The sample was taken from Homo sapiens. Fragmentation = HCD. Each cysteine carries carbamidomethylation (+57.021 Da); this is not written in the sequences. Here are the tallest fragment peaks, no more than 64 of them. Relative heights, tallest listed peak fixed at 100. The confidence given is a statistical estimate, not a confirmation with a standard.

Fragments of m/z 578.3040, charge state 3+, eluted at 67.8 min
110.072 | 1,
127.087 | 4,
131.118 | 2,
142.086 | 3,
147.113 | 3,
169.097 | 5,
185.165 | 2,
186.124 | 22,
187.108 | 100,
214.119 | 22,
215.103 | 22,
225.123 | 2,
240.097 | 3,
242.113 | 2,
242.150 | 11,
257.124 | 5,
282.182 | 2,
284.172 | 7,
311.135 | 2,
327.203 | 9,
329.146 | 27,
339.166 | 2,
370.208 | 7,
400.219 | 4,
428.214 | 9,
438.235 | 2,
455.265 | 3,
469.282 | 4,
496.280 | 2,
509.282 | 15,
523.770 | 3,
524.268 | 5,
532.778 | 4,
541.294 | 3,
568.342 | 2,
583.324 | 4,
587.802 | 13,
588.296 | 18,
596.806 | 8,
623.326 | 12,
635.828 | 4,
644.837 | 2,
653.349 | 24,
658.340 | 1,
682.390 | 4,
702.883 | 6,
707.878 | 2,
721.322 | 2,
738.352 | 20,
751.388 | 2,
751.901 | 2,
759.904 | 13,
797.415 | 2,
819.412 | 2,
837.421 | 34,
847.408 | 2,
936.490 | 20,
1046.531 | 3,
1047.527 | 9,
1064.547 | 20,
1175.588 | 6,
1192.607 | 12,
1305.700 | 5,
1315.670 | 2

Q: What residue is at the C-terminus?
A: Lysine, i.e. K.

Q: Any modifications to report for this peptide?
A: None to report.

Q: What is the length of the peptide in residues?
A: Residues: 15.

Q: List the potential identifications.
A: DVNVIQQVVDNPQHK
Conf.: 99%

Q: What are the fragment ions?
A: 110.072 is imm H; 147.113 is y1; 186.124 is internal VN-CO; 187.108 is a2; 214.119 is internal VN; 215.103 is b2; 242.150 is internal IQ; 257.124 is internal QQ; 284.172 is y2; 311.135 is b3-H2O; 327.203 is internal NVI; 329.146 is b3; 370.208 is internal IQQ; 400.219 is a4; 428.214 is b4; 509.282 is y4; 523.770 is y9-H2O^2+; 524.268 is b5-NH3; 532.778 is y9^2+; 541.294 is b5; 587.802 is y10-H2O^2+; 588.296 is y10-NH3^2+; 596.806 is y10^2+; 623.326 is y5; 644.837 is y11-NH3^2+; 653.349 is y11^2+; 702.883 is y12^2+; 721.322 is y6-NH3; 738.352 is y6; 751.388 is y13-NH3^2+; 759.904 is y13^2+; 797.415 is b7; 819.412 is y7-H2O; 837.421 is y7; 936.490 is y8; 1046.531 is y9-H2O; 1047.527 is y9-NH3; 1064.547 is y9; 1175.588 is y10-NH3; 1192.607 is y10; 1305.700 is y11